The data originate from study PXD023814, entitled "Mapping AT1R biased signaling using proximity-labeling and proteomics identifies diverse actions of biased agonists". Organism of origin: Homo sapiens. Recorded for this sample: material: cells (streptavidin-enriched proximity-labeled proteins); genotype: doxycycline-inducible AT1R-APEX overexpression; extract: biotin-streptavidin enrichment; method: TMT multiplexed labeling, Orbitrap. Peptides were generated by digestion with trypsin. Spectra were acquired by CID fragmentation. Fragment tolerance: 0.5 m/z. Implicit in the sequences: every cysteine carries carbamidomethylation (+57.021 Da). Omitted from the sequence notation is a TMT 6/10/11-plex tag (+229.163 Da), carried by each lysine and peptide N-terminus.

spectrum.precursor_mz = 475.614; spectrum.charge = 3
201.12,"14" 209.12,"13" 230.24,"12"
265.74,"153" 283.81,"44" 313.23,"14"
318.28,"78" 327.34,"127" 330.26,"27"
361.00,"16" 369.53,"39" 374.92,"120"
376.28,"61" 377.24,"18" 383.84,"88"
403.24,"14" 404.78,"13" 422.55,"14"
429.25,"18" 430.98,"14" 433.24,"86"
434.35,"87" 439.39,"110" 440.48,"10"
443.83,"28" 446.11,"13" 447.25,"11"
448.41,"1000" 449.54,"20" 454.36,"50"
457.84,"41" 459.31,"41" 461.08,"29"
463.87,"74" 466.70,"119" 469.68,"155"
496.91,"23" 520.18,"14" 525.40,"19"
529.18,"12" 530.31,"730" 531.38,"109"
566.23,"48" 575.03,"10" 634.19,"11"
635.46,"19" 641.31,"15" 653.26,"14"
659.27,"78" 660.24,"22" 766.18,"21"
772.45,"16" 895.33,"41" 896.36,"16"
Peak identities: {"b_7(2+)": 448.41, "y_3": 530.31, "p-H2O(3+)": 469.68, "y_3(2+)": 265.74, "b_5(2+)": 327.34, "b_6-H2O(2+)": 374.92, "b_7-H2O(2+)": 439.39, "y_3 M+1": 531.38, "b_6(2+)": 383.84, "y_2": 433.24, "y_4": 659.27, "b_5-H2O(2+)": 318.28, "y_1": 376.28, "b_4": 566.23, "b_4(2+)": 283.81, "b_7": 895.33, "b_8(2+)": 496.91, "y_4 M+1": 660.24, "y_1 M+1": 377.24, "b_7 M+1": 896.36, "y_5": 772.45}
Potential peptides: {"GAAHSLEPGK": "confident"}
Chemical formula: C57[13C]8H107N15[15N]2O18
Cleavages seen: 6 of 9
From protein: Ephrin-B3 (EFNB3, Q15768)
Position in protein: 191-200
Species: Homo sapiens
Residues the ladder does not order: G1-H4